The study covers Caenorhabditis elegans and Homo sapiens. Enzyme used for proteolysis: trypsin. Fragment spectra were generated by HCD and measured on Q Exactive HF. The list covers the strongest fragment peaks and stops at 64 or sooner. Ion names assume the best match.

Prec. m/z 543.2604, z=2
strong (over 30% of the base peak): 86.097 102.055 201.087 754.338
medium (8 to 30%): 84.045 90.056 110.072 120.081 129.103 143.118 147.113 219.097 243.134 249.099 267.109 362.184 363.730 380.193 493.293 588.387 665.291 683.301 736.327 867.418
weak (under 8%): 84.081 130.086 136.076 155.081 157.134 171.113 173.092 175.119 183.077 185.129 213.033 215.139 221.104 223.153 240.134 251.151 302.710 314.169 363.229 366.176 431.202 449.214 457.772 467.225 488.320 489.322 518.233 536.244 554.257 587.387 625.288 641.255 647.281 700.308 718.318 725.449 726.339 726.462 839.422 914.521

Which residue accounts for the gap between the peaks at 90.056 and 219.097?
The match is glutamate (E): gap 129.041, residue mass 129.043.

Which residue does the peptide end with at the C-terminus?
Alanine (A).

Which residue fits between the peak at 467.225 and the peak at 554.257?
They sit 87.032 apart, and that matches serine (S) (residue mass 87.032).

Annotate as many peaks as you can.
* 90.056 = y1
* 219.097 = y2
* 267.109 = b2
* 380.193 = b3
* 467.225 = b4
* 554.257 = b5
* 683.301 = b6
* 754.338 = b7
* 867.418 = b8
* 201.087 = y2-H2O
* 314.169 = y3-H2O
* 249.099 = b2-H2O
* 362.184 = b3-H2O
* 449.214 = b4-H2O
* 536.244 = b5-H2O
* 665.291 = b6-H2O
* 736.327 = b7-H2O
* 102.055 = a1
* 726.339 = a7
* 839.422 = a8
* 157.134 = int. AL-CO
* 185.129 = int. AL
* 215.139 = int. LE-CO
* 243.134 = int. LE
* 251.151 = int. HL
* 84.045 = imm. E-H2O
* 86.097 = imm. L/I
* 110.072 = imm. H

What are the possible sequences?
EHLSSEALEA (near certain, 99%)